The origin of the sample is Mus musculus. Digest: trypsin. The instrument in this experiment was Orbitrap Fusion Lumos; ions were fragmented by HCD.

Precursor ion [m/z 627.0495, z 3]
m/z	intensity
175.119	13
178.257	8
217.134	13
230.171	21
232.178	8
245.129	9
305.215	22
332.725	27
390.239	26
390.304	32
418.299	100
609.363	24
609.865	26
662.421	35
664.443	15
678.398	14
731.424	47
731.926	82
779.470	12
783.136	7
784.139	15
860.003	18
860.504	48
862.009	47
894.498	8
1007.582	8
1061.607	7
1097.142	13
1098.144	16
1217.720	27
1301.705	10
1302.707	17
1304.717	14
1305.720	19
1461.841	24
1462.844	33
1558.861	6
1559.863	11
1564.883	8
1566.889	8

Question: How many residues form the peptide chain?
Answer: It has 11 residues.

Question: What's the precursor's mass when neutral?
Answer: 1878.127 Da = 3 × (m/z − 1.00728).

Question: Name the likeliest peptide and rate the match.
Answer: [TMTpro]-LPFPIIDDK[TMTpro]GR 99%

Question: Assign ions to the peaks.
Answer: 175.119 -> y1, 217.134 -> internal PF-28, 245.129 -> internal PF, 305.215 -> intact tag, 332.725 -> y3(2+), 390.239 -> y4(2+), 390.304 -> a1, 418.299 -> b1, 609.363 -> y8(2+), 609.865 -> y8(2+) M+1, 662.421 -> b3, 664.443 -> y3, 731.424 -> y10(2+), 731.926 -> y10(2+) M+1, 779.470 -> y4, 894.498 -> y5, 1007.582 -> y6, 1217.720 -> y8, 1461.841 -> y10, 1462.844 -> y10 M+1

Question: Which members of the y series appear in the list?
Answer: y1, y3, y4, y5, y6, y8 and y10.

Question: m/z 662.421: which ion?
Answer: The ion b3 gives the peak at m/z 662.421; it corresponds to the first 3 residues (LPF), charge 1+.

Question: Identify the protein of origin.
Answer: Peroxiredoxin-6 (Prdx6, O08709), residues 98 to 108.